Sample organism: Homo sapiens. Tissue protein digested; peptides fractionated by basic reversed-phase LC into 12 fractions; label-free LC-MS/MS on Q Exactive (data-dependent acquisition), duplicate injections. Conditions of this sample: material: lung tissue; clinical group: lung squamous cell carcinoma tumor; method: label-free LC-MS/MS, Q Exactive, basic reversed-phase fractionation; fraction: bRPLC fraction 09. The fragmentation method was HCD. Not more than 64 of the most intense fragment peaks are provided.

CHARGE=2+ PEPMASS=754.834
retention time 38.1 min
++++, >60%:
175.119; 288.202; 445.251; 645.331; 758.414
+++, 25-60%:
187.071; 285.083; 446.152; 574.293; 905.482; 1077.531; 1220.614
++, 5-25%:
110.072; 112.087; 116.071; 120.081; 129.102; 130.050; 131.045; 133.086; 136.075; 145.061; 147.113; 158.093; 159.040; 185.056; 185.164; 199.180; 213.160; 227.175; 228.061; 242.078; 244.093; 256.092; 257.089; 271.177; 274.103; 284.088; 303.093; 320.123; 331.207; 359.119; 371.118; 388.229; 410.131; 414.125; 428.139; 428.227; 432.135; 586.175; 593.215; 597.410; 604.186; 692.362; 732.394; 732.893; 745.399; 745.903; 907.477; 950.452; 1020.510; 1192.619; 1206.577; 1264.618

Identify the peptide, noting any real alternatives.
[+43.0058]-DSGEGDFLAEGGGVR
Est. probability: 99%
Runners-up: -

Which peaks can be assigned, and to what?
y1 175.119 | y3 331.207 | y4 388.229 | y5 445.251 | y6 574.293 | y7 645.331 | y8 758.414 | y9 905.482 | y10 1020.510 | y11 1077.531 | y12 1206.577 | b1 159.040 | b3 303.093 | b4 432.135 | b6 604.186 | y1-17 158.093 | y5-17 428.227 | b2-18 228.061 | b3-18 285.083 | b4-18 414.125 | b6-18 586.175 | a1 131.045 | int. SG 145.061 | int. GE 187.071 | int. GEG 244.093 | int. SGE-18 256.092 | int. SGE 274.103 | int. GDF 320.123 | int. GEGD 359.119 | immonium R-17 112.087 | immonium F 120.081

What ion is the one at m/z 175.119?
It is y1 at m/z 175.119: the last residue (R), charge 1+.

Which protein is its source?
Fibrinogen alpha chain (FGA, P02671), residues 21 to 35.

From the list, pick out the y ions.
y1, y3, y4, y5, y6, y7, y8, y9, y10, y11 and y12.

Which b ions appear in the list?
b1, b3, b4 and b6.